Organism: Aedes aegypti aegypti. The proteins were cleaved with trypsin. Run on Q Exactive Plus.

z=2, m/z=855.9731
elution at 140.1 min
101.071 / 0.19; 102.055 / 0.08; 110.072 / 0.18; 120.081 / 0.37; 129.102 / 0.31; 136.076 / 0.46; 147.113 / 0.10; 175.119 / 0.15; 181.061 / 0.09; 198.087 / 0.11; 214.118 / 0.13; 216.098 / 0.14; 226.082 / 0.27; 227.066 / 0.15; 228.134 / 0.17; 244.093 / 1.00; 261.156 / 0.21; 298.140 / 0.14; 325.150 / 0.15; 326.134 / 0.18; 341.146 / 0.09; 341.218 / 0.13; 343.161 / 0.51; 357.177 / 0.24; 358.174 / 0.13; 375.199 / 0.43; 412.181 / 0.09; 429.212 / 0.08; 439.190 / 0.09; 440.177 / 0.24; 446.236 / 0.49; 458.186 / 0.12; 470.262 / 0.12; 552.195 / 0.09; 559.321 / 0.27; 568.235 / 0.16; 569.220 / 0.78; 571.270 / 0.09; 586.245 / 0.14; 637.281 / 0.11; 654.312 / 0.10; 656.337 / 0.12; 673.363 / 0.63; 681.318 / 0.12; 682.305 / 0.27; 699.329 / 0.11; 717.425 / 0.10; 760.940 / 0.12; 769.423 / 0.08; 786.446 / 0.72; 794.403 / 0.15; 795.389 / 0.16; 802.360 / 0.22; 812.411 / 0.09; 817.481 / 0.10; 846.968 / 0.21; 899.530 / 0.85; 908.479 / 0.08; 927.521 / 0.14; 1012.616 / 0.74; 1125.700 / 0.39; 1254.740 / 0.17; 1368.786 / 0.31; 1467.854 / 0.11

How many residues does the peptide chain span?
A total of 15 residues.

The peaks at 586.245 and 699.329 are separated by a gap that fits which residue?
The peaks are 113.084 apart, matching leucine or isoleucine (L/I) with residue mass 113.084.

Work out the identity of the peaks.
* 147.113 = y1 +K
* 261.156 = y2 +N
* 375.199 = y3 +N
* 446.236 = y4 +A
* 559.321 = y5 +L
* 673.363 = y6 +N
* 786.446 = y7 +L
* 899.530 = y8 +L
* 1012.616 = y9 +L
* 1125.700 = y10 +L
* 1254.740 = y11 +E
* 1368.786 = y12 +N
* 1467.854 = y13 +V
* 244.093 = b2 +QD
* 343.161 = b3 +V
* 586.245 = b5 +NE
* 699.329 = b6 +L
* 812.411 = b7 +L
* 129.102 = y1-H2O
* 358.174 = y3-NH3
* 429.212 = y4-NH3
* 656.337 = y6-NH3
* 769.423 = y7-NH3
* 226.082 = b2-H2O
* 227.066 = b2-NH3
* 325.150 = b3-H2O
* 326.134 = b3-NH3
* 439.190 = b4-H2O
* 440.177 = b4-NH3
* 568.235 = b5-H2O
* 569.220 = b5-NH3
* 681.318 = b6-H2O
* 682.305 = b6-NH3
* 794.403 = b7-H2O
* 795.389 = b7-NH3
* 908.479 = b8-NH3
* 101.071 = a1
* 216.098 = a2
* 846.968 = parent-H2O++
* 214.118 = int. VN
* 228.134 = int. LN
* 341.218 = int. LLN
* 357.177 = int. NEL
* 458.186 = int. DVNE
* 470.262 = int. NELL
* 102.055 = Imm-E

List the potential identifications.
{"QDVNELLLLNLANNK": "99%"}

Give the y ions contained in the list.
y1, y2, y3, y4, y5, y6, y7, y8, y9, y10, y11, y12 and y13.

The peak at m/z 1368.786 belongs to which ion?
m/z 1368.786 corresponds to y12, i.e. the last 12 residues (NELLLLNLANNK), charge 1+.